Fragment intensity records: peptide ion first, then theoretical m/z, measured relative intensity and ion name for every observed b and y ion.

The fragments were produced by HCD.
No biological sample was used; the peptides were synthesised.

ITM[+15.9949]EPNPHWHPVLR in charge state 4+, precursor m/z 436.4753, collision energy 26
175.119 8 y1
215.139 13 b2
242.666 32 y4^2+
288.203 8 y2
347.863 14 y8^3+
387.271 5 y3
404.235 9 y6^2+
418.228 15 y10^3+
472.764 11 y7^2+
484.324 36 y4
491.217 2 b4
510.254 16 y12^3+
521.291 50 y8^2+
543.937 32 y13^3+
578.312 6 y9^2+
621.383 15 y5
626.839 100 y10^2+
691.360 24 y11^2+
764.878 6 y12^2+
807.462 14 y6
944.521 2 y7
1041.574 6 y8

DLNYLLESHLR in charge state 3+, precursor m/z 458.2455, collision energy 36
175.119 28 y1
213.135 6 y3^2+
229.118 18 b2
256.651 8 y4^2+
288.203 16 y2
321.172 4 y5^2+
343.161 6 b3
377.714 10 y6^2+
425.262 15 y3
434.256 3 y7^2+
506.225 2 b4
512.294 63 y4
515.788 1 y8^2+
641.337 82 y5
754.421 100 y6
867.505 46 y7
1030.568 2 y8

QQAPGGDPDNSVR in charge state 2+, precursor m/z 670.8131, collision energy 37
175.119 8 y1
257.124 15 b2
274.187 2 y2
328.162 8 b3
344.175 2 y6^2+
361.219 2 y3
475.262 26 y4
507.236 14 y10^2+
590.289 1 y5
687.342 100 y6
802.369 2 y7
859.390 5 y8
916.412 19 y9
1013.465 46 y10
1084.502 14 y11

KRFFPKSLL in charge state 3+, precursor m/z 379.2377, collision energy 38
132.102 100 y1
216.640 15 b3^2+
245.186 7 y2
285.203 23 b2
290.174 5 b4^2+
338.700 11 b5^2+
402.748 11 b6^2+
432.272 32 b3
446.264 16 b7^2+
460.313 13 y4
557.366 11 y5
579.340 52 b4
676.393 67 b5
804.488 15 b6

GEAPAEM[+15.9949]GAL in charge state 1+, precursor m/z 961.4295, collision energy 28
132.102 1 y1
187.071 1 b2
203.139 1 y2
258.108 4 b3
260.160 1 y3
355.161 4 b4
407.196 11 y4
426.198 3 b5
536.238 8 y5
555.241 13 b6
607.276 1 y6
702.276 17 b7
704.328 100 y7
759.298 9 b8
775.365 23 y8
830.335 19 b9

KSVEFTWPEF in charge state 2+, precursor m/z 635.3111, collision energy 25
166.086 69 y1
295.129 4 y2
392.182 71 y3
439.724 5 b7^2+
444.245 4 b4
488.250 5 b8^2+
578.261 12 y4
591.314 9 b5
692.361 14 b6
878.441 100 b7
1104.536 43 b9

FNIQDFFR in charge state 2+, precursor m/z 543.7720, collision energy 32
175.119 14 y1
262.119 100 b2
322.187 11 y2
356.674 1 y5^2+
375.203 12 b3
413.216 3 y6^2+
469.256 38 y3
503.261 1 b4
584.283 63 y4
618.288 1 b5
712.341 90 y5
765.357 1 b6
825.425 77 y6
939.468 25 y7

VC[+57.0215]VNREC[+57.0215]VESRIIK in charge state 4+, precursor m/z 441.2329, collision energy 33
147.113 34 y1
260.106 28 b2
260.197 7 y2
308.711 19 y5^2+
315.163 1 b5^2+
373.232 3 y6^2+
373.281 1 y3
379.684 1 b6^2+
422.766 3 y7^2+
430.571 1 y10^3+
459.700 2 b7^2+
463.884 1 b11^3+
468.586 11 y11^3+
501.608 37 y12^3+
502.781 3 y8^2+
529.382 3 y4
554.952 36 y13^3+
567.303 2 y9^2+
616.414 31 y5
629.319 9 b5
645.353 7 y10^2+
702.375 100 y11^2+
751.909 22 y12^2+
758.361 3 b6
844.525 9 y7
918.392 4 b7
1004.556 3 y8
1133.598 2 y9

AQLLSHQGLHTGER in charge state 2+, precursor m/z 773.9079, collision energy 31
175.119 12 y1
200.103 100 b2
313.187 81 b3
426.271 8 b4
517.760 38 y9^2+
561.276 40 y10^2+
599.290 28 y5
617.818 31 y11^2+
650.362 11 b6
674.360 76 y12^2+
712.374 11 y6
769.395 75 y7
778.421 29 b7
897.454 64 y8
948.526 11 b9
1034.513 56 y9
1121.545 89 y10
1234.629 38 y11
1347.713 13 y12

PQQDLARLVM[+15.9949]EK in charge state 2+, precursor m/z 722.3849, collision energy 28
147.113 29 y1
226.119 100 b2
276.155 24 y2
354.177 50 b3
423.191 45 y3
461.759 6 b8^2+
469.204 39 b4
511.293 13 b9^2+
522.259 4 y4
582.288 4 b5
584.811 30 b10^2+
609.829 14 y10^2+
635.343 17 y5
649.332 56 b11^2+
673.858 57 y11^2+
791.444 11 y6
809.426 13 b7
862.482 24 y7
922.510 14 b8
975.566 33 y8
1021.579 56 b9
1090.593 26 y9
1168.614 26 b10
1218.651 63 y10
1297.657 18 b11
1346.710 5 y11

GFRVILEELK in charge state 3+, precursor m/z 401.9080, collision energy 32
147.113 52 y1
181.103 8 b3^2+
205.097 6 b2
260.197 64 y2
287.179 2 b5^2+
316.187 2 y5^2+
361.198 100 b3
389.239 15 y3
460.267 76 b4
518.282 53 y4
573.351 66 b5
573.848 1 y9^2+
631.366 53 y5
686.435 8 b6
744.450 2 y6
815.477 2 b7

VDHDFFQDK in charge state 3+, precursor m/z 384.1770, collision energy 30
147.113 87 y1
234.098 12 b4^2+
262.140 75 y2
352.162 16 b3
390.198 34 y3
467.188 59 b4
468.714 40 y7^2+
526.228 100 y8^2+
537.267 39 y4
614.257 19 b5
684.335 36 y5
799.362 60 y6